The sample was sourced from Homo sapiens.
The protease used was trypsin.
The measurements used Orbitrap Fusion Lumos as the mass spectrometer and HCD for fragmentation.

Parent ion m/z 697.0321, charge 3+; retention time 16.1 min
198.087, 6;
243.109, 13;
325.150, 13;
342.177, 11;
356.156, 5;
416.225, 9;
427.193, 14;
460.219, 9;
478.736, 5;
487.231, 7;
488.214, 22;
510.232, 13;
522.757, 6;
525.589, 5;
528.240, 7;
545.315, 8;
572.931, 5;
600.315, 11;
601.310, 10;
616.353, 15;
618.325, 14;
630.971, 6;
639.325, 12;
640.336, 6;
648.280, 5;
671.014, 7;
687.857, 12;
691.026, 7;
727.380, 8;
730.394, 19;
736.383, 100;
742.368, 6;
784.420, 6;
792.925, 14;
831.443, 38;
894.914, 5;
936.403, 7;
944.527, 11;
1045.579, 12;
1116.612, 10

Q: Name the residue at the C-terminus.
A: Arginine (R).

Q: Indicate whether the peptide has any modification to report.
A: Yes. Reportable: a diglycine remnant of ubiquitin on K18.

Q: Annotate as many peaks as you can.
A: y4 545.315; y5 616.353; y6 730.394; y7 831.443; y7(2+) 416.225; y8 944.527; y9 1045.579; y10 1116.612; y13(2+) 687.857; y14(2+) 736.383; y15(2+) 792.925; b2 243.109; b3 342.177; b5 618.325; y14-H2O(2+) 727.380; b3-NH3 325.150; b4-H2O 487.231; b4-NH3 488.214; b5-H2O 600.315; precursor-H2O(3+) 691.026; internal PGSN 356.156; internal PGSNA 427.193; internal PGSNAT 528.240

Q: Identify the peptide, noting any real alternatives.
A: QNVYIPGSNATLTNAAGK(gg)R
How sure: near certain
Also possible: none

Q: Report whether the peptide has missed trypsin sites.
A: None were missed.

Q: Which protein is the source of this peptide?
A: Protocadherin gamma-A1 (PCDHGA1, Q9Y5H4), residues 892 to 910; number of other genes with the same peptide: 21.